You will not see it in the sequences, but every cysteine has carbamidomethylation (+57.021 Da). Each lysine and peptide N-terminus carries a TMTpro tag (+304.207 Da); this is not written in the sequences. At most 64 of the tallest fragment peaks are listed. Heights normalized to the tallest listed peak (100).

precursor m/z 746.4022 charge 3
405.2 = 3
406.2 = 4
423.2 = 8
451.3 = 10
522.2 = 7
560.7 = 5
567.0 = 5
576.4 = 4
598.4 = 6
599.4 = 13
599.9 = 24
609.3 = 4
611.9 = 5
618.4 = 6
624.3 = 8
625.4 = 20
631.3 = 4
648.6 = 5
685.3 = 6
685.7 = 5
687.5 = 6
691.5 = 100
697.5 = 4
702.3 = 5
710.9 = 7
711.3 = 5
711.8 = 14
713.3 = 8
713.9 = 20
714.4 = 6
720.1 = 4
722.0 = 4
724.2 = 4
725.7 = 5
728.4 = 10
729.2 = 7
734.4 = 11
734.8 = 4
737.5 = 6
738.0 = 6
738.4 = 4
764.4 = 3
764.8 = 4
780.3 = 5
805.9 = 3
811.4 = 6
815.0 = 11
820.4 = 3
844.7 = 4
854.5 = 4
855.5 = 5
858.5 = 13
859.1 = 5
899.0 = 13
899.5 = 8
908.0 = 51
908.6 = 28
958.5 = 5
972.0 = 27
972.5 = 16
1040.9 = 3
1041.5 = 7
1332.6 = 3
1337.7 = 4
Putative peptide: GKLDEAGFTTSVQEF 99%
Modified residues: only the fixed ones
Chemical formula: C88[13C]14H159N19[15N]4O32
Monoisotopic mass: 2236.1873 Da
Precursor error: -1.1 ppm
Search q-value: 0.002
Peak identities: y3+ at 423.2, y4+ at 522.2, y5+ at 609.3, y7+ at 811.4, y8+ at 958.5, b8++ at 713.9, b10++ at 815.0, b11++ at 858.5, b12++ at 908.0, b13++ at 972.0, y3-H2O+ at 405.2, b12-H2O++ at 899.0

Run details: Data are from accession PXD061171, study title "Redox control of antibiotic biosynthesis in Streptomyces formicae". Derived from Streptomyces formicae. Conditions of this sample: material: whole-cell biomass; medium: SFM agar; time: 5 days growth. Cleaved with trypsin. Which instrument and fragmentation? Orbitrap Eclipse and CID. Fragment masses are of low resolution, good to about 0.5 m/z.